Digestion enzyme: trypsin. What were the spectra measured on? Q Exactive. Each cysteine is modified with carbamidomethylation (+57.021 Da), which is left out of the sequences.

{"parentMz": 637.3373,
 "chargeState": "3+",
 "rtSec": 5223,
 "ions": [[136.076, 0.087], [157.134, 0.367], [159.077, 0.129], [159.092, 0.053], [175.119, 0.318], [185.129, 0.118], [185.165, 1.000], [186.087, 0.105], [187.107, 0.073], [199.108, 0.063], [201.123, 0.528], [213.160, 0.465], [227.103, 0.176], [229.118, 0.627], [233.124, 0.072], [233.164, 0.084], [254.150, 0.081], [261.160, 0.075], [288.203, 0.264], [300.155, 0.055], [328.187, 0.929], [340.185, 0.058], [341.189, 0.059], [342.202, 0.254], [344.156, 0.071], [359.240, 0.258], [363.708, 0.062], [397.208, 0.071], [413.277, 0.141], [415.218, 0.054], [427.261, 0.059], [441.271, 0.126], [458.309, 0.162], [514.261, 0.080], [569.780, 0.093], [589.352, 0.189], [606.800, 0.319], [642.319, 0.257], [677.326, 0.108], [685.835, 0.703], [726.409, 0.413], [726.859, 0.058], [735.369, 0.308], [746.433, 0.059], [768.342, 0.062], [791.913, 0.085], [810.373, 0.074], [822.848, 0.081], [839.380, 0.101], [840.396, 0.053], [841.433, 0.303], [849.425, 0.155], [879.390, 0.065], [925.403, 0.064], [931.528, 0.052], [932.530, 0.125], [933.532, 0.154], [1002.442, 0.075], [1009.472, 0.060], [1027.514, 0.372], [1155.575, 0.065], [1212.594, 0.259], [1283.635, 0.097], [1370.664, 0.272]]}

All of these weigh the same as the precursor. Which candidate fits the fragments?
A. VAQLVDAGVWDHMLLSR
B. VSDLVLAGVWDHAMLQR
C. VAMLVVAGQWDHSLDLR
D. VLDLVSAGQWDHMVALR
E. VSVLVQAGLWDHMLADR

Choose D, VLDLVSAGQWDHMVALR. The b and y ions that match come to 1 for A, 8 for B, 2 for C, 23 for D and 2 for E.

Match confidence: almost certain
Peak annotations: y1+ = 175.119; y2+ = 288.203; y3+ = 359.240; y4+ = 458.309; y5+ = 589.352; y6+ = 726.409; y6++ = 363.708; y7+ = 841.433; y8+ = 1027.514; y8++ = 514.261; y9+ = 1155.575; y10+ = 1212.594; y10++ = 606.800; y11+ = 1283.635; y11++ = 642.319; y12+ = 1370.664; y12++ = 685.835; y13++ = 735.369; y14++ = 791.913; y15++ = 849.425; b2+ = 213.160; b3+ = 328.187; b4+ = 441.271; y9-NH3++ = 569.780; y12-NH3++ = 677.326; a2+ = 185.165; a4+ = 413.277; int AL-CO = 157.134; int SA = 159.077; int AL = 185.129; int GQ = 186.087; int VS = 187.107; int LD-CO = 201.123; int LD = 229.118; int LDL = 342.202; int SAGQ = 344.156; int DLVS = 415.218; imm. W = 159.092